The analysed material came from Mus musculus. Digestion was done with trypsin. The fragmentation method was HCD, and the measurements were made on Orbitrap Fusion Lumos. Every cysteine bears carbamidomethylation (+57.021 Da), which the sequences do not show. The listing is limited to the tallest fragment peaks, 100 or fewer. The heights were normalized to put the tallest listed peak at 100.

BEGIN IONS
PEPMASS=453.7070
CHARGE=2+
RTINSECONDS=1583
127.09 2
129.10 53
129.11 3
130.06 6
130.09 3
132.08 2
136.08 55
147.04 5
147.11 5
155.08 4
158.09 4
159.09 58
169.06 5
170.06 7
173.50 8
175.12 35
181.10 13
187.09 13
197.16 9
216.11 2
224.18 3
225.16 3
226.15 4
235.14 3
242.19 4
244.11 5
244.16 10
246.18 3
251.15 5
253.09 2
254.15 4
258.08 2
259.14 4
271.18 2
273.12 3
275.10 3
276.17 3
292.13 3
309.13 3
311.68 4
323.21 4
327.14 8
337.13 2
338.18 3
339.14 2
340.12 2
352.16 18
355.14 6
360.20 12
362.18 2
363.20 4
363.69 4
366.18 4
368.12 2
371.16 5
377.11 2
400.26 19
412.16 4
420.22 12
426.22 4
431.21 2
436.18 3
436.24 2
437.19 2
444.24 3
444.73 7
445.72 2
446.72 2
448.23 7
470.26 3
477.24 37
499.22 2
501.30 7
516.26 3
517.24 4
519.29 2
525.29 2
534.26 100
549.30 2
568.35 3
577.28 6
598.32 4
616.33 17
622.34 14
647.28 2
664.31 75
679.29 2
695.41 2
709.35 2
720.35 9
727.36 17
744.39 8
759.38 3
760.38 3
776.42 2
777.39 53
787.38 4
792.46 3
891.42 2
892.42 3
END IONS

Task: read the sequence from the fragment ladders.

The 2+ precursor at m/z 453.7070 corresponds to a neutral mass of 905.399 Da.

y series from the C-terminal end, starting value H2O + H+ (19.018):
y1 175.12: +156.10 = R
y2 276.17: +101.05 = T
y3 363.20: +87.03 = S
y4 420.22: +57.02 = G
y5 477.24: +57.02 = G
y6 534.26: +57.02 = G
y7 720.35: +186.09 = W
Step from the last y ion to MH+: 186.06 = a gap consistent with A + D, or E + G

Reading, N- to C-terminus: <186.06>WGGGSTR (unresolved stretches are given as masses).

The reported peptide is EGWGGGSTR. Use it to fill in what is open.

EG accounts for the 186.06 gap (calc. 186.064).
Its calculated mass is 905.399 Da, and the precursor gives 905.399.

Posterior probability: 99%
Identified fragments: 534.26 (y6); 159.09 (imm. W); 477.24 (y5); 175.12 (y1); 352.16 (y7-NH3^2); 420.22 (y4); 720.35 (y7); 355.14 (b3-H2O); 169.06 (b2-H2O); 412.16 (b4-H2O); 363.20 (y3); 259.14 (y2-NH3); 158.09 (y1-NH3); 517.24 (y6-NH3); 276.17 (y2); 516.26 (y6-H2O); 129.11 (imm. R)
Probable second peptide in the scan: YQDTPGVK (2+), giving 147.11 (y1); 246.18 (y2); 292.13 (b2); 400.26 (y4); 501.30 (y5); 616.33 (y6); 744.39 (y7)